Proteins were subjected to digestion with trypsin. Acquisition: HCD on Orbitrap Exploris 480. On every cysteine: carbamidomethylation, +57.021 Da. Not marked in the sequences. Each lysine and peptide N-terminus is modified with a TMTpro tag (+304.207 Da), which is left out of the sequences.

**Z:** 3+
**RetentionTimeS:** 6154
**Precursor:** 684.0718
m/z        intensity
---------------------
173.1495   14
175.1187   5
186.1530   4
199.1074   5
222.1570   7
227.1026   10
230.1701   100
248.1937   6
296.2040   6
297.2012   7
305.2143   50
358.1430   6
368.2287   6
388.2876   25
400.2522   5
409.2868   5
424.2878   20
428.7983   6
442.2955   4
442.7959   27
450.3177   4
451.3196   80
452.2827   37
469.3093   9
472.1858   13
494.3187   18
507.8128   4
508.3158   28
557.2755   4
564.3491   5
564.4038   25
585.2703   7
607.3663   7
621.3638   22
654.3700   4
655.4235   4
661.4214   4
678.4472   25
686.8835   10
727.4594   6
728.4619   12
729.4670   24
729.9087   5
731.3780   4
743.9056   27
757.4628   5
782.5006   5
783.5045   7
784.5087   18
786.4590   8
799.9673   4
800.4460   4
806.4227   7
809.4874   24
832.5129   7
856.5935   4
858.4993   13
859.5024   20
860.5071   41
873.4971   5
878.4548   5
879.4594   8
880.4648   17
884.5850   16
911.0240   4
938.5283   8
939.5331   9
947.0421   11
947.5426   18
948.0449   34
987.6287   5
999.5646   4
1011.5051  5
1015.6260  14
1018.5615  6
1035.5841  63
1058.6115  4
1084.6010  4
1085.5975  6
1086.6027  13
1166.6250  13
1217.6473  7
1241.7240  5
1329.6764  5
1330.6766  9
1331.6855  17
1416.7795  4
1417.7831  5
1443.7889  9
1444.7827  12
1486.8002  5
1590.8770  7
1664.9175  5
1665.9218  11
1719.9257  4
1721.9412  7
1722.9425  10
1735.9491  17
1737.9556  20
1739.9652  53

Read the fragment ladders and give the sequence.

The precursor ion (m/z 684.0718, charge 3+) has a neutral mass of 2049.194 Da.

y fragments, read from the C-terminus, starting with one water and one proton (19.018):
y1 451.3196: +432.3018 = K(+304.21)
y2 564.4038: +113.0842 = L/I
y3 678.4472: +114.0434 = N
y4 809.4874: +131.0402 = M
y5 938.5283: +129.0409 = E
y6 1035.5841: +97.0558 = P
y7 1166.6250: +131.0409 = M
Last y -> MH+ (whole peptide): 883.58 = maybe F + K(+304.21), after taking off the terminal +304.21; order not shown

b ions, from the N-terminus, starting at a proton (1.007):
b1 452.2827: +451.2754 = F with the terminal +304.21
b2 884.5850: +432.3023 = K(+304.21)
b3 1015.6260: +131.0410 = M
b5 1241.7240: +226.0980 = maybe E + P; order not shown
b7 1486.8002: +245.0762 = maybe M + N; order not shown
Last b ion to whole peptide (MH+, less water): 545.39 = maybe K(+304.21) + L/I; order not shown

The matching peptide is FKMPEMNIK; 2049.194 Da is its calculated mass. These steps cannot tell L from I.

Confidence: very high
Ion assignments: 305.2143 (intact tag); 358.1430 (int. MPE); 424.2878 (a_1); 442.7959 (b_2^2); 451.3196 (y_1); 452.2827 (b_1); 472.1858 (int. PEMN); 508.3158 (b_3^2); 564.4038 (y_2); 585.2703 (int. PEMNI); 621.3638 (b_5^2); 661.4214 (y_3-NH3); 678.4472 (y_3); 686.8835 (b_6^2); 743.9056 (b_7^2); 799.9673 (y_8^2); 800.4460 (b_8^2); 809.4874 (y_4); 856.5935 (a_2); 884.5850 (b_2); 938.5283 (y_5); 987.6287 (a_3); 1015.6260 (b_3); 1018.5615 (y_6-NH3); 1035.5841 (y_6); 1166.6250 (y_7); 1241.7240 (b_5); 1486.8002 (b_7)